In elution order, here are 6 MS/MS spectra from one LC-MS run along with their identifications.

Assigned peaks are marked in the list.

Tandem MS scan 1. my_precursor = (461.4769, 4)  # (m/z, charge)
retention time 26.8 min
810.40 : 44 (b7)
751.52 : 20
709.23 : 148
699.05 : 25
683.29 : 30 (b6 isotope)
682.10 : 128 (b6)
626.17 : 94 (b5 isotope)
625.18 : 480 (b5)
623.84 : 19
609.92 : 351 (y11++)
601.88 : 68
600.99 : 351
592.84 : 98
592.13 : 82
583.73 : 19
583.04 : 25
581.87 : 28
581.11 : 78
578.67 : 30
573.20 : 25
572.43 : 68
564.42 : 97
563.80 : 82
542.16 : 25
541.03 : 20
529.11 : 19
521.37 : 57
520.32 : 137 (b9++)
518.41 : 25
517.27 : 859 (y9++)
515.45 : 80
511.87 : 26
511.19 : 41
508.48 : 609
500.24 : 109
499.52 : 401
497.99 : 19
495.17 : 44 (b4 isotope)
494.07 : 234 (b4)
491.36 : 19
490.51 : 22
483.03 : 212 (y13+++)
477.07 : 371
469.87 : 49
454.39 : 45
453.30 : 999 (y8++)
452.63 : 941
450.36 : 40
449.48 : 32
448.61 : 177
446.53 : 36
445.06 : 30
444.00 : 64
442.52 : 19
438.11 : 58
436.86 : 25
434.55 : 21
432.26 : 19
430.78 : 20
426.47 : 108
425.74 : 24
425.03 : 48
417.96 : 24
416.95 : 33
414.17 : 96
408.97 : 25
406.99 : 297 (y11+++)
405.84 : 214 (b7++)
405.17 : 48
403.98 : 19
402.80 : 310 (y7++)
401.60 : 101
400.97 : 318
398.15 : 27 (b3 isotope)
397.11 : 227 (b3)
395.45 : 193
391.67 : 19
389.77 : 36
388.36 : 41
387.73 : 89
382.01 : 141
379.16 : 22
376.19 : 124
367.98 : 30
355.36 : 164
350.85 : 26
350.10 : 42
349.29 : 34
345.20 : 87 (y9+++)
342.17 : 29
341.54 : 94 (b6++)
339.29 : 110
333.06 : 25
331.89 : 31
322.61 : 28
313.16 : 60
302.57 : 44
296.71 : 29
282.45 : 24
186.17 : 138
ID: K[Label:13C(6)]FDPMGQQTC[Carbamidomethyl]SAHPAR[Label:13C(6)] [secure]
Mods: a heavy SILAC label on K1, carbamidomethylation on C10 and a heavy SILAC label on R16
Chemical formula: C64[13C]12H119N25O24S2
Cleavages seen: 7 of 15
Taxon: Mus musculus

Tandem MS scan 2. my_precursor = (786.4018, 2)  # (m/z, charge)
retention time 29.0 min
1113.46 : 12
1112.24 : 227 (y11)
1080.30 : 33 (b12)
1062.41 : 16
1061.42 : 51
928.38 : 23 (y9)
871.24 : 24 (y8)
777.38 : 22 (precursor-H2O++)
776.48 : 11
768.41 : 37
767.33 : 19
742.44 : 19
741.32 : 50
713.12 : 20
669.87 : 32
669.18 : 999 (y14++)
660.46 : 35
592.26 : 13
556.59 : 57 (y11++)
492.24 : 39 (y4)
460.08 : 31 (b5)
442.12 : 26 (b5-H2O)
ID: FSPGAPSGPGPQPNQK[Label:13C(6)] [probable]
Mods: a heavy SILAC label on K16
Chemical formula: C63[13C]6H104N20O22
Cleavages seen: 5 of 15
Taxon: Mus musculus

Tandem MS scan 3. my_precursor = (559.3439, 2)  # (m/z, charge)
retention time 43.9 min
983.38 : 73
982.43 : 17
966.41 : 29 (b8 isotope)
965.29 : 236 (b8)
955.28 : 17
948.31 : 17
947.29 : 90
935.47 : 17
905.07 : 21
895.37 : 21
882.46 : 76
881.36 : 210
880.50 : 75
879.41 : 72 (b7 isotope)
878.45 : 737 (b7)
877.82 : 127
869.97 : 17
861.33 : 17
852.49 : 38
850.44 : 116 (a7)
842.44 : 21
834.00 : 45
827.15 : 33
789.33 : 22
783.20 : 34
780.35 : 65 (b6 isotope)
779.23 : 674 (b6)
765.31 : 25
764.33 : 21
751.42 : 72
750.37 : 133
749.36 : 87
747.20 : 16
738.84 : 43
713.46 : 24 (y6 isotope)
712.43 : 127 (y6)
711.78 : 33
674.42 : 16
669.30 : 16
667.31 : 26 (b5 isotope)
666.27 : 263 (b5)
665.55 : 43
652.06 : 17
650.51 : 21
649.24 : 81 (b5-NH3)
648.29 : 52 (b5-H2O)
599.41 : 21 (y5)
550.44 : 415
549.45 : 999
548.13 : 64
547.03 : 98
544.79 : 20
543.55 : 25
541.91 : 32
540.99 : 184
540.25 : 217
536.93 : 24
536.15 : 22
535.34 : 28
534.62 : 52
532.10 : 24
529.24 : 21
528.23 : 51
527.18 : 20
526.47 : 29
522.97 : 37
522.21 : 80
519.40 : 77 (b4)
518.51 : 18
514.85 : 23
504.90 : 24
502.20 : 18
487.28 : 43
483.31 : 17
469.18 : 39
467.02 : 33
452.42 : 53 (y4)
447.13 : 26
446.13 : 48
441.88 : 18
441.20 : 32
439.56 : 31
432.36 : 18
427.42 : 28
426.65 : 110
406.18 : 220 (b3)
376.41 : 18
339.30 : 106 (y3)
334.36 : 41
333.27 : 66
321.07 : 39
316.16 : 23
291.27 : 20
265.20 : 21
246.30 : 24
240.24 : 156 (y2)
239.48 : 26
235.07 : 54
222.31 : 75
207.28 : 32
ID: R[Label:13C(6)]QDLFIVSK[Label:13C(6)] [secure]
Mods: a heavy SILAC label on R1 and a heavy SILAC label on K9
Chemical formula: C38[13C]12H84N14O14
Cleavages seen: 6 of 8
Taxon: Mus musculus

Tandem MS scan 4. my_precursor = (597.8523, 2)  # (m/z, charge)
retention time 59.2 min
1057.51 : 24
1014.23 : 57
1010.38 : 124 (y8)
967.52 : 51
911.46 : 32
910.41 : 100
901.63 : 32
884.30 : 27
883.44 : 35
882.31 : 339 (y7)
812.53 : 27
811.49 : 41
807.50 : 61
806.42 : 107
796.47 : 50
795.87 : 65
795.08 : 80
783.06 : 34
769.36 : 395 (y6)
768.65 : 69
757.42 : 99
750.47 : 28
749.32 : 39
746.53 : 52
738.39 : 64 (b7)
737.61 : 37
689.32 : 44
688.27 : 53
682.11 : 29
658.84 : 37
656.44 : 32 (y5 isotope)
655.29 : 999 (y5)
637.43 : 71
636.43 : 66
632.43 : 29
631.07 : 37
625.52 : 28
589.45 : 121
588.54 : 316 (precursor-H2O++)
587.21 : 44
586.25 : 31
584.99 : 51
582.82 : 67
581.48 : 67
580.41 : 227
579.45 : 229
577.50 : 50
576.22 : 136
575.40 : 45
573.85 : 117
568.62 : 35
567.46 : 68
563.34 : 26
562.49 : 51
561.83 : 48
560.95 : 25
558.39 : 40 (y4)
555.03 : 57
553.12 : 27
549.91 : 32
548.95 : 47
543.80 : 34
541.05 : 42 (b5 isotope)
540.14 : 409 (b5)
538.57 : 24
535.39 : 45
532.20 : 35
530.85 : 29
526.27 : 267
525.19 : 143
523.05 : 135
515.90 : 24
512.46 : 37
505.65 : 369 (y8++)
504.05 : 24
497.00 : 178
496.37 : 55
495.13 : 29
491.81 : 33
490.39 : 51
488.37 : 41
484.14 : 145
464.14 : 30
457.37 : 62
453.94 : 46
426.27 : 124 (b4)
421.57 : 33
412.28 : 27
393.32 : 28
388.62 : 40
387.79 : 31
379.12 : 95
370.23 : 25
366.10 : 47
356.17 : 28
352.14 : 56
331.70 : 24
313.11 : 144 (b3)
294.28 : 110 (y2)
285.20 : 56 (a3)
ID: AIQLNPTYIR[Label:13C(6)] [secure]
Mods: a heavy SILAC label on R10
Chemical formula: C48[13C]6H89N15O15
Cleavages seen: 7 of 9
Taxon: Mus musculus

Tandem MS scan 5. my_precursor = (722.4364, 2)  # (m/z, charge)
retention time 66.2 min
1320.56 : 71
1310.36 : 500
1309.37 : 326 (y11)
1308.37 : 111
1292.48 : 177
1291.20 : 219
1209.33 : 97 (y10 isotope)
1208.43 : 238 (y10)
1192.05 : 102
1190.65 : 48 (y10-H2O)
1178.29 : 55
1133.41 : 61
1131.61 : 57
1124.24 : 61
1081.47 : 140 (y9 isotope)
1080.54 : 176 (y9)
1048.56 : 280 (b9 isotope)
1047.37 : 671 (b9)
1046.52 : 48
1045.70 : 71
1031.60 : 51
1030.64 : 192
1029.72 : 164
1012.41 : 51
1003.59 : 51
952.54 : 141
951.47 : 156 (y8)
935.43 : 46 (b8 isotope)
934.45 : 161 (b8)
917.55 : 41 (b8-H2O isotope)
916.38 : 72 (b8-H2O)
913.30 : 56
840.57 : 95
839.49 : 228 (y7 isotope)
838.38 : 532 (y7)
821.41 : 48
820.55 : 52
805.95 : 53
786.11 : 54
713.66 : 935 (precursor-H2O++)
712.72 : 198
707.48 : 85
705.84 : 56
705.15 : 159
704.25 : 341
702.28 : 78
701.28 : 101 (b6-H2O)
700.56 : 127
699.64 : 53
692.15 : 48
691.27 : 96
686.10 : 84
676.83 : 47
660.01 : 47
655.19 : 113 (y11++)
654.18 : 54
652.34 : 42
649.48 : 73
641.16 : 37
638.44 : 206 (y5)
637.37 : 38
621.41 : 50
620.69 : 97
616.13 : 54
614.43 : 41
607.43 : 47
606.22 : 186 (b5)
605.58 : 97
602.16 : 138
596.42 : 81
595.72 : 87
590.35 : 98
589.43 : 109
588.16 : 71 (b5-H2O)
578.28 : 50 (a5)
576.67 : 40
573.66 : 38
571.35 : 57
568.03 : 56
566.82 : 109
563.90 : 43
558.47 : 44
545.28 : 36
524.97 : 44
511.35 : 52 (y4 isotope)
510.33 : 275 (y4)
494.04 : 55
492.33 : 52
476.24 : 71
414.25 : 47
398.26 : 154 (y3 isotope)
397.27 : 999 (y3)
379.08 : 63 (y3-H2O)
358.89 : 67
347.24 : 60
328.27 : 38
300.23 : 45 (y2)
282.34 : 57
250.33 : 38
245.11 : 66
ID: K[Label:13C(6)]TQEILSQLPFK[Label:13C(6)] [secure]
Mods: a heavy SILAC label on K1 and a heavy SILAC label on K12
Chemical formula: C54[13C]12H110N16O19
Cleavages seen: 9 of 11
Taxon: Mus musculus

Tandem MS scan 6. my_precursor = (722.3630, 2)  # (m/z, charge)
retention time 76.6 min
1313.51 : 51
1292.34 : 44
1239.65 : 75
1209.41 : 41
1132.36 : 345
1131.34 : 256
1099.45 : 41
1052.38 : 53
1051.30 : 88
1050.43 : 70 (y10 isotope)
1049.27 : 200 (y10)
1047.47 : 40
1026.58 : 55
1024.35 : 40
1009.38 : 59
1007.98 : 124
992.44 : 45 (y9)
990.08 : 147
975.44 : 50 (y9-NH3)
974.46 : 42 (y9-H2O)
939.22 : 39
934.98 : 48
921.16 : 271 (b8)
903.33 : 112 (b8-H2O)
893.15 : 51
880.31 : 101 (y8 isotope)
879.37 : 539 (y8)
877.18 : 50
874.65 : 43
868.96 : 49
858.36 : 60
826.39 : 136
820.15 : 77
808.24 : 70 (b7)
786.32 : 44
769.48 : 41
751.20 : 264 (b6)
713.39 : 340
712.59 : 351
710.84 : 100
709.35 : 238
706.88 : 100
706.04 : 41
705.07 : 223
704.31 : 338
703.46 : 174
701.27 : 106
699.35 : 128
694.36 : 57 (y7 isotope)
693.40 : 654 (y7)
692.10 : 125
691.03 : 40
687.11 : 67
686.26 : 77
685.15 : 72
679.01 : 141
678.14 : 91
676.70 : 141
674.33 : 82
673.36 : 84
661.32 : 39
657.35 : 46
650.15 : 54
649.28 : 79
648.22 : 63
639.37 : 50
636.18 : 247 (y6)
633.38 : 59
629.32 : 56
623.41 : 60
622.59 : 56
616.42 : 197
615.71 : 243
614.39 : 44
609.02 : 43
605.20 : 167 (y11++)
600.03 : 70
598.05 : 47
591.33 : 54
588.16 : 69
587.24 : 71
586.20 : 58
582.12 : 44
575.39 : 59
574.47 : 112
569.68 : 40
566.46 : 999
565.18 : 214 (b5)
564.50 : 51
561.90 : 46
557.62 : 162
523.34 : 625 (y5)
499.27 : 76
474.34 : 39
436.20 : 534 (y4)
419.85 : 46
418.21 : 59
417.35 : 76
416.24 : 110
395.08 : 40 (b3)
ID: YAC[Carbamidomethyl]GLWGLSPASR[Label:13C(6)] [secure]
Mods: carbamidomethylation on C3 and a heavy SILAC label on R13
Chemical formula: C58[13C]6H96N18O18S
Cleavages seen: 8 of 12
Taxon: Mus musculus

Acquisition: This one is from Mus musculus. TtT/GF cells SILAC-labelled (light Arg/Lys vs 13C6 Arg/Lys); vehicle (light) mixed with TGFβ or SB431542 (heavy) samples; proteins fractionated into about 24 fractions; LC-MS/MS on LTQ Orbitrap. The sample: strain: TtT/GF; material: cultured cells; silac mix: vehicle (light) and SB431542 TGFβ receptor I inhibitor (heavy); fraction: fraction 22. Digestion of the proteins employed trypsin. Recorded on LTQ Orbitrap. The fragment scans are low resolution (about ±0.5 m/z).